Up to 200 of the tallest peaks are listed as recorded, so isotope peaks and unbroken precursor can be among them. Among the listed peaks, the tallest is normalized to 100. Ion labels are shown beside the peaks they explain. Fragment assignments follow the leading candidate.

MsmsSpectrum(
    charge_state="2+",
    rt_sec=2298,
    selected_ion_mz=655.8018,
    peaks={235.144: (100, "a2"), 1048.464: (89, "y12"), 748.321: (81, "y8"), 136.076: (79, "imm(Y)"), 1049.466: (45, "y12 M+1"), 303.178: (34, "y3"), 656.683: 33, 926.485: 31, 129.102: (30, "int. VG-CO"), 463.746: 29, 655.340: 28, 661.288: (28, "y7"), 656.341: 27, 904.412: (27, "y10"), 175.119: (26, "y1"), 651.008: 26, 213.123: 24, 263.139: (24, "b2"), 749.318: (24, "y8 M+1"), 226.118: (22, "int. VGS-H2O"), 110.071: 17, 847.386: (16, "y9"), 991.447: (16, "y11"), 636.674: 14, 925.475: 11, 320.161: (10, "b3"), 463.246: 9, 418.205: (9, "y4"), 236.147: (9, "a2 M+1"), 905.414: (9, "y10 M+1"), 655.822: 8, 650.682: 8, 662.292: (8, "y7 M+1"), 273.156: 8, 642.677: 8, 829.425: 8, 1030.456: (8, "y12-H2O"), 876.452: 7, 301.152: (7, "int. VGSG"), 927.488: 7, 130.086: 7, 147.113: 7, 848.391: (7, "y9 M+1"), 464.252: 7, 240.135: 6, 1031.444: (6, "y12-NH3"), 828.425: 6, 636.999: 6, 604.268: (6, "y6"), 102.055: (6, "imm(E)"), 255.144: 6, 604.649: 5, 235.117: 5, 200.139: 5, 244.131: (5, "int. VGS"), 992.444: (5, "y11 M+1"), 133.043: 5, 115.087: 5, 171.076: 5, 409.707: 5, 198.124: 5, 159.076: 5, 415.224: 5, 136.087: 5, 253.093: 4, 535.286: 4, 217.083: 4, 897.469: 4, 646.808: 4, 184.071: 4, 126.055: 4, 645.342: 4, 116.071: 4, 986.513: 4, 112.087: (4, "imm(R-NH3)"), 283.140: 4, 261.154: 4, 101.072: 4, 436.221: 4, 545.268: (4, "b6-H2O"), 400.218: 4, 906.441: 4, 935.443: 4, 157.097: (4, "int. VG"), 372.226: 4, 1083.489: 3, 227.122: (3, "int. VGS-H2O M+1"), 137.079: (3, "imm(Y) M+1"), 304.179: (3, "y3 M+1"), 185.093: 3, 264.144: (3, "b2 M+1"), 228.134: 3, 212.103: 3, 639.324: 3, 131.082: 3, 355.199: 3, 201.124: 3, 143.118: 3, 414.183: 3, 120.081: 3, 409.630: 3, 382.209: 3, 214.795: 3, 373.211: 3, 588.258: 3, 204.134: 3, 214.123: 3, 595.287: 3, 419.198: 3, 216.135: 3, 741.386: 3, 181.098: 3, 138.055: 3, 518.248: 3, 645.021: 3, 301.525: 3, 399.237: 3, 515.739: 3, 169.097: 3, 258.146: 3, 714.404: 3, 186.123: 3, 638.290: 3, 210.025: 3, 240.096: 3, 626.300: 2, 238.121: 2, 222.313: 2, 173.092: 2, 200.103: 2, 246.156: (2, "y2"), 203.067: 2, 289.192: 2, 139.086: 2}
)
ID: YVGSGVSGGEDGAR - 99%
Precursor error: -0.6 ppm | Intensity explained: 56% | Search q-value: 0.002 | Protein match: 6-phosphogluconate dehydrogenase, decarboxylating (DPMN_119591, A0A9D4GMA0) | Residues: 125-138 | Residues the ladder does not order: Y1-V2, G9-E10

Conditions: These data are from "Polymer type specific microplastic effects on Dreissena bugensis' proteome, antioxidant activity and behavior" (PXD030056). This one is from Dreissena rostriformis bugensis. Recorded for this sample: material: digestive gland. Digestion protease: trypsin. Source instrument: Q Exactive HF-X.